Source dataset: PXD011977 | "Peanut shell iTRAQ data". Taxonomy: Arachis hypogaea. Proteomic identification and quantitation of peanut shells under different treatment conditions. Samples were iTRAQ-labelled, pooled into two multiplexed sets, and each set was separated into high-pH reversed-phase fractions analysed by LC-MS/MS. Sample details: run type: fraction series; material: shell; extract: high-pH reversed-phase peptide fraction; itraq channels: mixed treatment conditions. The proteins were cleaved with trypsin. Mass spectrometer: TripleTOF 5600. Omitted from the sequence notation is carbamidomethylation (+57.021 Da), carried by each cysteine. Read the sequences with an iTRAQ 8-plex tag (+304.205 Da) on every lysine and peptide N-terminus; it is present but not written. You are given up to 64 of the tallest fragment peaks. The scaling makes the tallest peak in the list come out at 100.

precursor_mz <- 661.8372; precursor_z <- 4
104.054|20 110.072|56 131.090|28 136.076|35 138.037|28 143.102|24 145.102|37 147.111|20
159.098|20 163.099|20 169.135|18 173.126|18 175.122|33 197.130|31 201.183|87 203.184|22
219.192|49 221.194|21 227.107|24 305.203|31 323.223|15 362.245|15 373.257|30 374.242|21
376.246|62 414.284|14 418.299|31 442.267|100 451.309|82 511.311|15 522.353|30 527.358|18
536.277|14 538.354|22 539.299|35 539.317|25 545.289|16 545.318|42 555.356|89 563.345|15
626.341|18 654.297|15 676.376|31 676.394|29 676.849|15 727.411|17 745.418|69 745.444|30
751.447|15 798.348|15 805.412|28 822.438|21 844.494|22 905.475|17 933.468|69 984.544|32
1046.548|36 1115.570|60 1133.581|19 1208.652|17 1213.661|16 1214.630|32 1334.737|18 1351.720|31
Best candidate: HIPVINDDSGMIGM(+15.99)VSIGDVVR
Confidence: possible
Runners-up: HIPVINDDSGM(+15.99)IGMVSIGDVVR [unlikely]
The doubt is over which residue is modified.
From protein: CBS domain-containing protein (Ahy_B07g087366, A0A444YBV0)
Position in protein: 164-185
Neutral mass: 2643.320 Da
Annotation (first sequence):
- 442.267: b1
- 555.356: b2
- 745.418: y7
- 376.246: b4^2
- 110.072: H immonium
- 175.122: y1
- 984.544: y10-64
- 373.257: y3
- 844.494: y8
- 104.054: M immonium
- 527.358: a2
- 1208.652: b8
- 727.411: y7-18
- 676.849: b10^2
- 414.284: a1